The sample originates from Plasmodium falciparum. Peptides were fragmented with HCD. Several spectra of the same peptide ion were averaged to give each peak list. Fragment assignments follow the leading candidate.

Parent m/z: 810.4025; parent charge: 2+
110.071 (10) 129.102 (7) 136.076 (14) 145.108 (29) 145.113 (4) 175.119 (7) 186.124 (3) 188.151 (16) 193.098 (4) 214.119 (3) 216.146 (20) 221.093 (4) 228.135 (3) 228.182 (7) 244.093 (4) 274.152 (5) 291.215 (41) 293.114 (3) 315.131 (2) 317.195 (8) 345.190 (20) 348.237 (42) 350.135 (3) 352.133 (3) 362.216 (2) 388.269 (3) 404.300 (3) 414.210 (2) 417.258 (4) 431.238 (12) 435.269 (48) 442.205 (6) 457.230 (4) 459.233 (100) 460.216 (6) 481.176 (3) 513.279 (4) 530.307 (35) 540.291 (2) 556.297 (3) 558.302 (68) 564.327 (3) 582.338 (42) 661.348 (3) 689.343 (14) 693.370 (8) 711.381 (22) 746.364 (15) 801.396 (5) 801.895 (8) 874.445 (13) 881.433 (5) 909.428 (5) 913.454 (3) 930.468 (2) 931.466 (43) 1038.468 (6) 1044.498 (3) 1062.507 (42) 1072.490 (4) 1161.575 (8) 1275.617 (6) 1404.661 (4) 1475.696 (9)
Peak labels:
136.076 imm Y
145.108 cleaved tag
186.124 NV-CO internal
188.151 a1
193.098 GY-CO internal
214.119 NV internal
216.146 b1
221.093 GY internal
244.093 EN internal
291.215 y1
293.114 YE internal
317.195 a2
345.190 b2
348.237 y2
350.135 GYE internal
352.133 MGY internal
417.258 y3-H2O
431.238 a3
435.269 y3
442.205 b3-NH3
457.230 y7-H2O 2+
459.233 b3
481.176 MGYE internal
530.307 a4
540.291 b4-H2O
558.302 b4
564.327 y4-H2O
582.338 y4
661.348 a5
689.343 b5
693.370 y5-H2O
711.381 y5
746.364 b6
801.396 precursor-H2O 2+
801.895 precursor-NH3 2+
874.445 y6
881.433 a7
909.428 b7
913.454 y7-H2O
931.466 y7
1038.468 b8
1044.498 y8-H2O
1062.507 y8
1161.575 y9
1275.617 y10
1404.661 y11
Shortlist:
1) (itraq4)-AENVMGYEFSGK(itraq4) (confidence 99%)
Mods: an iTRAQ 4-plex tag on the N-terminus and an iTRAQ 4-plex tag on K12 | Chemical formula: C66[13C]6H110N16[15N]2O22S | Calculated monoisotopic mass: 1618.7905 Da | Bonds covered: 11 of 11 | Protein match: Serine-repeat antigen protein 5 (SERA5, Q9TY95) | Position in protein: 738-749